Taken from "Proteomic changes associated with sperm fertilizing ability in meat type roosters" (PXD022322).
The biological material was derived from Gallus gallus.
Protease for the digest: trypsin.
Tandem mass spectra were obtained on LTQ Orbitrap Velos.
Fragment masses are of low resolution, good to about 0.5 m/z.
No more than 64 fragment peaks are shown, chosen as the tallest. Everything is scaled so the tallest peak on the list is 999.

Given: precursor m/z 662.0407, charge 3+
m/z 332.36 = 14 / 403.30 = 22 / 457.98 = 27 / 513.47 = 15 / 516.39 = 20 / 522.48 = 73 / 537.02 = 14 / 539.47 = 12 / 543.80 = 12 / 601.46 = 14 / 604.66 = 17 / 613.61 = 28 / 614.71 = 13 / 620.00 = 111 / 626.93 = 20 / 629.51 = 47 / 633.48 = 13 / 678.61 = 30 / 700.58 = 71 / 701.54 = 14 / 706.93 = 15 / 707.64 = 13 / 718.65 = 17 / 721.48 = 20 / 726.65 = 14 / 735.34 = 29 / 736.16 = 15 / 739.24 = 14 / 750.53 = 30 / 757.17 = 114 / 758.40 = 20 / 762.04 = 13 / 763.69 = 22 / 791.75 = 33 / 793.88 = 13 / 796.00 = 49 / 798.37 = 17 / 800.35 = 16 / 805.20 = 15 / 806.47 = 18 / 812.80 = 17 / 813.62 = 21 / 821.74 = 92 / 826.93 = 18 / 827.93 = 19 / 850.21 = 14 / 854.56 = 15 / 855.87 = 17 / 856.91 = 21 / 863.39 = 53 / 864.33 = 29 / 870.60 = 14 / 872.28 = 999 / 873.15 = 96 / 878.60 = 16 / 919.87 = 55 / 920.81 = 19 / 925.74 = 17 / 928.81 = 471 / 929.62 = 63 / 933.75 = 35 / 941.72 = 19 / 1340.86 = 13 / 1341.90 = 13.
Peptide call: KITELVQEEREILAGQK [confident]
Elemental formula: C86H150N24O29 | Mass error: +0.1 ppm | Cleavages seen: 10 of 16 | Protein match: NME/NM23 family member 8 (NME8, A0A1D5PUV4) | Protein's organism: Gallus gallus | Order not fixed by the main ion series: V6-E8, R10-E11, A14-K17
Interpreted peaks: 403.30 [y4] | 516.39 [y5] | 629.51 [y6] | 457.98 [y8^2] | 522.48 [y9^2] | 700.58 [y12^2] | 757.17 [y13^2] | 821.74 [y14^2] | 872.28 [y15^2] | 928.81 [y16^2] | 678.61 [b11^2] | 791.75 [b13^2]